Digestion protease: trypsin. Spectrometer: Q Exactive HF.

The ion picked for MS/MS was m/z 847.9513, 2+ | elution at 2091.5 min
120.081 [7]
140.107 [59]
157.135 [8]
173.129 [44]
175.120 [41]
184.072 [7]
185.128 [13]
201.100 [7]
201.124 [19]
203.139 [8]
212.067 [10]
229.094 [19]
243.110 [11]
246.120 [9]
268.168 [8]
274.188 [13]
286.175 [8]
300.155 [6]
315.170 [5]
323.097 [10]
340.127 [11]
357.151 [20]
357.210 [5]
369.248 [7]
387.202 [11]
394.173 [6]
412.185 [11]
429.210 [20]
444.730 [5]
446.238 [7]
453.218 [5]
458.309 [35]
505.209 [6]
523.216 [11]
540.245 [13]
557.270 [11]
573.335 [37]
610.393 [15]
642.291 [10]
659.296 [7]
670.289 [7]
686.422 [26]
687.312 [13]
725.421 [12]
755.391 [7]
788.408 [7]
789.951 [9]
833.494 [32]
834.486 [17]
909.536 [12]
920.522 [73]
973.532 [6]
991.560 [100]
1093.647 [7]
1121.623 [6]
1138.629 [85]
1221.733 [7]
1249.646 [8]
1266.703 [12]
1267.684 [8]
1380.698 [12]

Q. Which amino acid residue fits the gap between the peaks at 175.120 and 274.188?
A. Gap of 99.068 observed, consistent with residue mass 99.068 for valine (V).

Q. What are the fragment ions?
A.
y1 +R	175.12
y2 +V	274.19
y3 +K(prop)	458.31
y4 +D	573.34
y5 +I	686.42
y6 +F	833.49
y7 +S	920.52
y8 +A	991.56
y9 +F	1138.63
b2 +SL	201.12
b3 +N	315.17
b4 +N	429.21
b5 +Q	557.27
b4-NH3	412.19
b5-NH3	540.25
b6-NH3	687.31
a2	173.13
int. NN-CO	201.10
int. NN	229.09
int. NQ	243.11
int. DK(prop)	300.16
int. NNQ	357.15
int. FASF	453.22
immonium F	120.08

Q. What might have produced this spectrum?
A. SLNNQFASFIDK(prop)VR
Certainty: very likely, 90%

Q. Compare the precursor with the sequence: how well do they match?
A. Compared with the calculated m/z (847.9467), the error amounts to +5.5 ppm.

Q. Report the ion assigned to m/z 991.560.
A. It is y8 at m/z 991.560: the last 8 residues (ASFIDKVR), charge 1+.

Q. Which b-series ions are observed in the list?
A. b2, b3, b4 and b5.